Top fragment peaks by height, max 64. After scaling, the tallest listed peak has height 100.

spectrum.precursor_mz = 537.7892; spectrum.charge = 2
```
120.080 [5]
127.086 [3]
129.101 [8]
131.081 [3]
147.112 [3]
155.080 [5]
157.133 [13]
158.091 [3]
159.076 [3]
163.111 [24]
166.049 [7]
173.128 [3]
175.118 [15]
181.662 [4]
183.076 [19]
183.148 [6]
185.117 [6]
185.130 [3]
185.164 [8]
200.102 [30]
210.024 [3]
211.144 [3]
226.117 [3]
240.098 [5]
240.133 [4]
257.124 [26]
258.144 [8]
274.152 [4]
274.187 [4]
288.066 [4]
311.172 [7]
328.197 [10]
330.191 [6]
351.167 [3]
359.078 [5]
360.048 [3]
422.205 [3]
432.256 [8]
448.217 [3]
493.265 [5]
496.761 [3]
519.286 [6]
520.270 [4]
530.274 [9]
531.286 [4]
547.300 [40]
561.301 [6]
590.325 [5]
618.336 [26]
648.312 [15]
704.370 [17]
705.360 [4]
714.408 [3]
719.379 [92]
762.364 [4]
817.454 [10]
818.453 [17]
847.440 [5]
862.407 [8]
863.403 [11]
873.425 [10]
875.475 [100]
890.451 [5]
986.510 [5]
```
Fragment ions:
  175.118 y1 +R
  547.300 y5
  274.152 y5++
  618.336 y6 +A
  719.379 y7 +T
  818.453 y8 +V
  875.475 y9 +G
  200.102 b2 +AQ
  257.124 b3 +G
  158.091 y1-NH3
  530.274 y5-NH3
  986.510 y10-NH3
  493.265 y10-H2O++
  183.076 b2-NH3
  240.098 b3-NH3
  226.117 internal-PAG
  240.133 internal-APA
  120.080 imm F
What it could be: {"AQGVTAPAGFR": 0.99}
Elemental formula: C47H75N15O14
Calculated mass: 1073.5618 Da
Precursor mass error: +1.9 ppm
Precursor neutral mass: 1073.564 Da
Probable second peptide in the scan: SAVLNASSVAR (2+), giving b2 159.076, b3 258.144, y4 432.256, y5 519.286, y6 590.325, y7 704.370, y8 817.454

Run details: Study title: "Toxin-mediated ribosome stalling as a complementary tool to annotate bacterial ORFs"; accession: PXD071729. Species sampled: Mycobacterium tuberculosis H37Rv. Proteins were proteolysed with trypsin. Spectra were acquired on Orbitrap Eclipse.